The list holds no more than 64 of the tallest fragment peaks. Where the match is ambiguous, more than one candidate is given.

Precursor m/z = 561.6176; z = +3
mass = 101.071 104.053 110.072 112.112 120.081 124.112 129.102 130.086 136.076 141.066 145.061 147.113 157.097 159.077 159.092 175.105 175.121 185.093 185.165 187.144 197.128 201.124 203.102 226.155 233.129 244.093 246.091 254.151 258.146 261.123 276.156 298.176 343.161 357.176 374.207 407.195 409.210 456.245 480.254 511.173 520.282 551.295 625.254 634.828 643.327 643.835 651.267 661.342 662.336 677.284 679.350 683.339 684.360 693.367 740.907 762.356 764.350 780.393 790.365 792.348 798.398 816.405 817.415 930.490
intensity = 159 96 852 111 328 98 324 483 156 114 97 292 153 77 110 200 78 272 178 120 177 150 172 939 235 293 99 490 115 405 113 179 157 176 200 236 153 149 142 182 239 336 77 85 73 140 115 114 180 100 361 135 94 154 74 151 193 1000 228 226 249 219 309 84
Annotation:
| m/z | ion |
|---|---|
| 147.113 | y1 +K |
| 276.156 | y2 +E |
| 407.195 | y3 +M |
| 520.282 | y4 +I |
| 683.339 | y5 +Y |
| 780.393 | y6 +P |
| 798.398 | y14(2+) |
| 145.061 | b2 +SG |
| 677.284 | b7 |
| 790.365 | b8 +L |
| 129.102 | y1-H2O |
| 130.086 | y1-NH3 |
| 258.146 | y2-H2O |
| 374.207 | int IPY |
| 104.053 | imm. M |
| 136.076 | imm. Y |
Peptide: SGNIDPALIPYIMEK and a sodium ion in place of a proton (+21.982 Da), position not fixed by the fragments
Certainty: probable
From protein: Acetate kinase (ackA, P37877); Location: 240-254; Organism: Bacillus subtilis; Measured neutral mass: 1681.831 Da

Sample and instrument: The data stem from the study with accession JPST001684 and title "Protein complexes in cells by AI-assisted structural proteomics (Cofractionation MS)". The biological source of the sample is Bacillus subtilis subsp. subtilis str. 168. Conditions of this sample: strain: 168. The proteins were cleaved with trypsin. Tandem mass spectra were obtained on Q Exactive.